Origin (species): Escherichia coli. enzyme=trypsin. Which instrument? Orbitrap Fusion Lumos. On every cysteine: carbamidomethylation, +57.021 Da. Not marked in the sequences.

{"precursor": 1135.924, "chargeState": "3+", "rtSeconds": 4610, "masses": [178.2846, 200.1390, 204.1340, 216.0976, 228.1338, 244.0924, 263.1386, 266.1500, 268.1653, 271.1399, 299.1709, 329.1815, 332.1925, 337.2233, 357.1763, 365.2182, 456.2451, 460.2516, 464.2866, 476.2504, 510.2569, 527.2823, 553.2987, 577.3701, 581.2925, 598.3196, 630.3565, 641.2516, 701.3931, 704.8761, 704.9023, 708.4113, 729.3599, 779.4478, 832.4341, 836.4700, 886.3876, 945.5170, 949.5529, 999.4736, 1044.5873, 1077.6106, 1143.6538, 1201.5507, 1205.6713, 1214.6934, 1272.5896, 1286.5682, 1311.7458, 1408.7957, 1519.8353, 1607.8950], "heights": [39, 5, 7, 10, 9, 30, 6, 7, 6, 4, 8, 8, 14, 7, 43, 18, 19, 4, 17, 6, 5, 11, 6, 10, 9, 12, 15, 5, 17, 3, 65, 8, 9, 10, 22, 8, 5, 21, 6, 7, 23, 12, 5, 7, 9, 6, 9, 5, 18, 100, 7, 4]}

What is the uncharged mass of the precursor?
A neutral mass of 3404.750 Da follows from (m/z − 1.00728) × 3.

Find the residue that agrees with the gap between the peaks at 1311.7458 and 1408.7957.
Gap: 97.0499 | Match: proline (P) | Residue mass: 97.0528

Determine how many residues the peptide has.
It has 34 residues.

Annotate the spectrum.
204.1340 is y(2); 332.1925 is y(4); 460.2516 is y(5); 630.3565 is y(7); 701.3931 is y(8); 832.4341 is y(9); 945.5170 is y(10); 1044.5873 is y(11); 1143.6538 is y(12); 1214.6934 is y(13); 1311.7458 is y(14); 1408.7957 is y(15); 704.9023 is y(15) 2+; 1607.8950 is y(17); 244.0924 is b(2); 357.1763 is b(3); 456.2451 is b(4); 527.2823 is b(5); 598.3196 is b(6); 729.3599 is b(7); 1286.5682 is b(12); 1519.8353 is y(16)-NH3; 510.2569 is b(5)-NH3; 581.2925 is b(6)-NH3; 216.0976 is a(2); 329.1815 is a(3); 200.1390 is int. LN-CO; 228.1338 is int. LN; 266.1500 is int. PPA; 268.1653 is int. PAV; 271.1399 is int. AAQ; 299.1709 is int. NLA; 365.2182 is int. PPAV; 464.2866 is int. PPAVV; 577.3701 is int. PPAVVL

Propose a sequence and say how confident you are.
NELVAAMGEENQTLNLAAQPPAVVLMAGLQGAGK
Posterior probability: 99%
Other possibilities: -

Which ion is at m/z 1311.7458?
Peak m/z 1311.7458 -> y(14): the last 14 residues (PAVVLMAGLQGAGK), charge 1+.

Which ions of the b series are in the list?
b2, b3, b4, b5, b6, b7 and b12.